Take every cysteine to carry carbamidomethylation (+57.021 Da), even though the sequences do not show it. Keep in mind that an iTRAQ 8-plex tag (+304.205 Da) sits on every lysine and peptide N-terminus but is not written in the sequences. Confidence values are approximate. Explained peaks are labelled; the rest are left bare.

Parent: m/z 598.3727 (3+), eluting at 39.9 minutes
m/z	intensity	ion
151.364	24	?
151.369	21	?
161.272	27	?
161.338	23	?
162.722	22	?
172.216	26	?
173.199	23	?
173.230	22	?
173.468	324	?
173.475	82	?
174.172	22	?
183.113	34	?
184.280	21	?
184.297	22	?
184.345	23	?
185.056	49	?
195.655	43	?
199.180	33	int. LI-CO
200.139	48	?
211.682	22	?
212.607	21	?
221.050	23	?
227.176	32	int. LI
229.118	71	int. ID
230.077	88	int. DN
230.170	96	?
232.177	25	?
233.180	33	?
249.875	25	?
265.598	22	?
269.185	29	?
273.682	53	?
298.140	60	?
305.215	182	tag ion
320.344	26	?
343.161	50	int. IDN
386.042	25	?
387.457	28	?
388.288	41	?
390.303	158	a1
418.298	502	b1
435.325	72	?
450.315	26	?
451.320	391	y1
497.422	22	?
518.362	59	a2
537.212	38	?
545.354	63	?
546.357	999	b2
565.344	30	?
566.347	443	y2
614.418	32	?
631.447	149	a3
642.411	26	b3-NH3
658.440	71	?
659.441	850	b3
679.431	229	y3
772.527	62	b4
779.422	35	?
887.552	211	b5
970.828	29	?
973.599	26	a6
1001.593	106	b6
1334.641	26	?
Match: IQLIDNLLDK [firm]
Modified residues: only the fixed ones
Molecular formula: C67[13C]14H141N19[15N]2O23
Mass error: +2.4 ppm
Cleavages seen: 9 of 9
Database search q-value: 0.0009
Species: Saccharomyces cerevisiae

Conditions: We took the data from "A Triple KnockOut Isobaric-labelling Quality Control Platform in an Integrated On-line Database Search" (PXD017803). Species: Saccharomyces cerevisiae. Protein cleavage by trypsin. Note that fragmentation was by HCD.